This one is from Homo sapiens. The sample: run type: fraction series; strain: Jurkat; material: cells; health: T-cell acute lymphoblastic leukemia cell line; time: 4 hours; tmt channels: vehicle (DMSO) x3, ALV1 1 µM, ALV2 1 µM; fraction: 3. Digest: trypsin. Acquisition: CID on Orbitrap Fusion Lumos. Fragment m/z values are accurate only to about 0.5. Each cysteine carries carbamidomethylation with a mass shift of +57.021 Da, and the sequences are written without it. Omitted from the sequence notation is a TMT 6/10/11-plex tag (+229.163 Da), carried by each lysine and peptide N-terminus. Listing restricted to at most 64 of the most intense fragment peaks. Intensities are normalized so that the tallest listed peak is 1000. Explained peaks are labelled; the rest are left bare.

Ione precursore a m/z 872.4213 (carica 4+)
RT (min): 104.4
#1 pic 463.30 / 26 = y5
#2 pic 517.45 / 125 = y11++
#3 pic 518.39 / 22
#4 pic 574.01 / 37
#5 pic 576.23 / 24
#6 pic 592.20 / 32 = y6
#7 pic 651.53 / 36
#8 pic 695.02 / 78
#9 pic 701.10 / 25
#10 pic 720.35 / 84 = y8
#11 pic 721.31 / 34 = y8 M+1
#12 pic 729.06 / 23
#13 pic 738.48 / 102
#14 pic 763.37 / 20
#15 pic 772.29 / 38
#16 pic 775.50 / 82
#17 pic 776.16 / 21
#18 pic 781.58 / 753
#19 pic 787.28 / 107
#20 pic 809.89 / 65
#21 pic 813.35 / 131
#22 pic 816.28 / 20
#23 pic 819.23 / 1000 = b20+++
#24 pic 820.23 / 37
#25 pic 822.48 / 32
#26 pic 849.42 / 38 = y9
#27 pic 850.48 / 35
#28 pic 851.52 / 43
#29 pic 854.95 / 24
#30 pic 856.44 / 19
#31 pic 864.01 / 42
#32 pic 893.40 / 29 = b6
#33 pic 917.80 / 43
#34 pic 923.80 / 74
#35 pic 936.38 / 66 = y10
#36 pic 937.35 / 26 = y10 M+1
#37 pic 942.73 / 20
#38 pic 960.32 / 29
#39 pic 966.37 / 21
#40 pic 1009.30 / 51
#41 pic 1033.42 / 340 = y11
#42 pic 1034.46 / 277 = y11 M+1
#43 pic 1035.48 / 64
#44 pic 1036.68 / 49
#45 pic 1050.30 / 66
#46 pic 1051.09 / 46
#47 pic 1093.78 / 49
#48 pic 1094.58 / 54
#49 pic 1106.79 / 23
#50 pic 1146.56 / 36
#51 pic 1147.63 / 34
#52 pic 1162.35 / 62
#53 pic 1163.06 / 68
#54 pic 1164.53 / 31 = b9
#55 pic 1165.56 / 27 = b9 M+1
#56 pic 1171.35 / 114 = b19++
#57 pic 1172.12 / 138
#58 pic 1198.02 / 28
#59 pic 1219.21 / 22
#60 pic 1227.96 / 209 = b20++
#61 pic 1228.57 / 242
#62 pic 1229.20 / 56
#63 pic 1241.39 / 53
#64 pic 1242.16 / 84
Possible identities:
- TSPCSMISAHSPRPLSCLELPSEGAEGSGSR (confidence 0.99)
Modified residues: only the fixed ones; Molecular formula: C140[13C]4H237N42[15N]O51S3; Matched intensity: 43%; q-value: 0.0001; Organism: Homo sapiens; Measured neutral mass: 3485.656 Da; Order not fixed by the main ion series: T1-M6, I7-A9, H10-E19, G24-A25, G27-R31